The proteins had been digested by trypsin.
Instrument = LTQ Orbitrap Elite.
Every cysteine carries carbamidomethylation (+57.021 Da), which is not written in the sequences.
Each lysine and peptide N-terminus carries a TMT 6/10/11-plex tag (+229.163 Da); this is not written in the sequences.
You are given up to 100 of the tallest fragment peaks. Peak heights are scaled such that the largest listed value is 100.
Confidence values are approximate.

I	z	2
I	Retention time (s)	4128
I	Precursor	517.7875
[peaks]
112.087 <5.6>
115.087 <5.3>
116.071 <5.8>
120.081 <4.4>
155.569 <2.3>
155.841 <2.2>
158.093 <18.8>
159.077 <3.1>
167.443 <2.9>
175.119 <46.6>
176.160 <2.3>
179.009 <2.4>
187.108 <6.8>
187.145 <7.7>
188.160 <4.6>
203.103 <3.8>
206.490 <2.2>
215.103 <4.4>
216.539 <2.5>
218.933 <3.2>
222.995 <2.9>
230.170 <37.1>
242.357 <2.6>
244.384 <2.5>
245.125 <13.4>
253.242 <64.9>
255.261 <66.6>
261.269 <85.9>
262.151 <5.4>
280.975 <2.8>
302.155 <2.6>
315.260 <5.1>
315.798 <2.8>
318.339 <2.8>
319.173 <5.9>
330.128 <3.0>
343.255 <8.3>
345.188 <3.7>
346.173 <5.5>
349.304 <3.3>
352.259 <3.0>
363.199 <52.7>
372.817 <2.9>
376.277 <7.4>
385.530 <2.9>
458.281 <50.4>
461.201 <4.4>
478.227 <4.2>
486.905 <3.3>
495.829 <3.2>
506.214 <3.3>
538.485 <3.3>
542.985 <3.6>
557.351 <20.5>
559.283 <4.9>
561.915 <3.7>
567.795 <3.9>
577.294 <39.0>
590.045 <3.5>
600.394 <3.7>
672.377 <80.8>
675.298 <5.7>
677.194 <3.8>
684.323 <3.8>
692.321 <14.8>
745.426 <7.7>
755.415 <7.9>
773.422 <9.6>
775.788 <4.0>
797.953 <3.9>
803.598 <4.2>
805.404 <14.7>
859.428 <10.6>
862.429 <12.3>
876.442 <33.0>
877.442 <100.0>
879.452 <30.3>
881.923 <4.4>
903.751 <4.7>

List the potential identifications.
LDVDTSR
Match probability: 0.99

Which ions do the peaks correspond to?
b4 at 672.377, y3 at 363.199, b2 at 458.281, y1 at 175.119, y5 at 577.294, tag ion at 230.170, b3 at 557.351, y1-NH3 at 158.093, y6 at 692.321, y2-NH3 at 245.125, b5 at 773.422, b1 at 343.255, b5-H2O at 755.415, a5 at 745.426, y6-NH3 at 675.298, immonium R-NH3 at 112.087, y3-NH3 at 346.173, y2 at 262.151, a1 at 315.260, y5-H2O at 559.283, y4-NH3 at 461.201, y4 at 478.227, y3-H2O at 345.188, internal DVD at 330.128